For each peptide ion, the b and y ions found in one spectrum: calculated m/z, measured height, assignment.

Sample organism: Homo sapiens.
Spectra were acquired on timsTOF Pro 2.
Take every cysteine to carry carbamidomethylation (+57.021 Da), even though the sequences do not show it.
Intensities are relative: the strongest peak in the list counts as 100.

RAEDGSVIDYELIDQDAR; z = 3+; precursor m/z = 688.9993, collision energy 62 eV
(175.119,13.8%) = y1
(228.146,4.8%) = b2
(246.156,96.0%) = y2
(265.122,4.3%) = b5++
(357.188,32.7%) = b3
(358.172,5.2%) = b7++
(359.180,7.3%) = y6++
(361.183,8.5%) = y3
(414.714,6.2%) = b8++
(472.215,74.0%) = b4
(472.228,10.4%) = b9++
(489.242,34.4%) = y4
(529.237,18.6%) = b5
(604.269,55.9%) = y5
(616.269,100.0%) = b6
(618.281,5.1%) = b11++
(715.337,86.0%) = b7
(717.353,57.5%) = y6
(797.391,4.0%) = y14++
(828.421,12.1%) = b8
(830.437,39.0%) = y7
(943.448,81.2%) = b9
(959.479,24.2%) = y8
(1106.511,12.2%) = b10
(1122.543,18.5%) = y9
(1235.554,44.7%) = b11
(1237.570,22.3%) = y10
(1348.638,3.0%) = b12
(1350.654,3.0%) = y11

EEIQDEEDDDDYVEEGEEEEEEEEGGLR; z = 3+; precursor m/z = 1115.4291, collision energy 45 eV
(175.119,100.0%) = y1
(402.246,60.2%) = y4
(873.347,38.7%) = b7
(918.416,49.5%) = y8
(988.374,55.9%) = b8

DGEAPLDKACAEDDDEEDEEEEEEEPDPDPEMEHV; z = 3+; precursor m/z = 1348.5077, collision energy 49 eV
(255.145,32.4%) = y2
(302.098,44.1%) = b3
(371.165,31.0%) = y6++
(373.135,31.7%) = b4
(384.188,43.5%) = y3
(470.188,16.6%) = b5
(477.205,54.5%) = y8++
(515.228,40.7%) = y4
(583.245,57.9%) = y10++
(583.272,35.2%) = b6
(644.271,14.5%) = y5
(647.766,62.1%) = y11++
(698.299,42.7%) = b7
(741.324,100.0%) = y6
(826.394,32.4%) = b8
(856.351,23.4%) = y7
(866.336,19.3%) = b16++
(897.431,40.7%) = b9
(930.857,33.8%) = b17++
(953.403,79.3%) = y8
(1057.462,59.3%) = b10
(1068.430,64.2%) = y9
(1117.413,38.6%) = b20++
(1128.499,31.7%) = b11
(1165.483,74.5%) = y10
(1181.935,35.2%) = b21++
(1246.456,60.0%) = b22++
(1257.542,14.5%) = b12
(1294.526,48.3%) = y11
(1372.568,19.3%) = b13
(1375.499,35.9%) = b24++
(1423.568,16.6%) = y12
(1552.611,8.3%) = y13
(1602.622,13.1%) = b15
(1681.653,41.4%) = y14
(1731.665,33.8%) = b16
(1810.696,48.3%) = y15
(1860.708,36.5%) = b17
(1975.734,50.3%) = b18

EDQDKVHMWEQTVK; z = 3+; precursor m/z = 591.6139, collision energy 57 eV
(347.229,60.6%) = y3
(475.287,66.0%) = y4
(529.758,100.0%) = y8++
(604.330,66.0%) = y5
(715.326,43.6%) = b6
(790.409,23.4%) = y6
(921.450,63.8%) = y7